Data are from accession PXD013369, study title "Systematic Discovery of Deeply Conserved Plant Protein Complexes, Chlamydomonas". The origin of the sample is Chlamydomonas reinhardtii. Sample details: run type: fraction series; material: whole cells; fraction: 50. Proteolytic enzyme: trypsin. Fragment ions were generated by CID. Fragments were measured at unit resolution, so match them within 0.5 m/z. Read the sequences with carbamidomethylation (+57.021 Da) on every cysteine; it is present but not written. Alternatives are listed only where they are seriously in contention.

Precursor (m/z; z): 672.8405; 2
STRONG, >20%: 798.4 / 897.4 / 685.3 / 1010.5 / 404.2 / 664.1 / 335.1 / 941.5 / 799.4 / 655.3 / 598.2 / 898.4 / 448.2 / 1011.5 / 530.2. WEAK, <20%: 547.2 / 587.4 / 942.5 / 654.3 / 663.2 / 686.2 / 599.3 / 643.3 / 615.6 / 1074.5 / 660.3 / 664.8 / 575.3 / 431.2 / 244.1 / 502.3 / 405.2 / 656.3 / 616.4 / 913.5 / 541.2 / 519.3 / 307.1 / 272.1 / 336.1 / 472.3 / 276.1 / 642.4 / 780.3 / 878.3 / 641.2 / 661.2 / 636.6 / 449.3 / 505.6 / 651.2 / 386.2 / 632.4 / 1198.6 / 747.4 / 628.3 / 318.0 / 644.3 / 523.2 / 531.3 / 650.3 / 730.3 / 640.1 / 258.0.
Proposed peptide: NGYLVISGHPCK - high
Modified residues: only the fixed ones | Molecular formula: C59H93N17O17S | Calculated monoisotopic mass: 1343.6656 Da | Mass error: +0.6 ppm | Intensity explained: 79% | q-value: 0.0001 | Protein match: Eukaryotic translation initiation factor 5A (CHLRE_02g097400v5, A8I297) | Location: 30-41 | Taxon: Chlamydomonas reinhardtii | Residues whose order the peaks leave open: N1-G2, P10-C11
Annotation: 318.0 b3-NH3; 335.1 b3; 386.2 y3-H2O; 404.2 y3; 405.2 y3 isotope; 431.2 b4-NH3; 448.2 b4; 519.3 a5; 523.2 y4-H2O; 530.2 b5-NH3; 531.3 b5-NH3 isotope; 541.2 y4; 547.2 b5; 587.4 y10^2; 598.2 y5; 599.3 y5 isotope; 632.4 a6; 642.4 b6-H2O; 643.3 b6-NH3; 644.3 b6-NH3 isotope; 660.3 b6; 661.2 b6 isotope; 664.1 prec-H2O^2; 685.3 y6; 686.2 y6 isotope; 730.3 b7-NH3; 747.4 b7; 780.3 y7-H2O; 798.4 y7; 799.4 y7 isotope; 897.4 y8; 898.4 y8 isotope; 913.5 a9; 941.5 b9; 942.5 b9 isotope; 1010.5 y9; 1011.5 y9 isotope; 1198.6 b11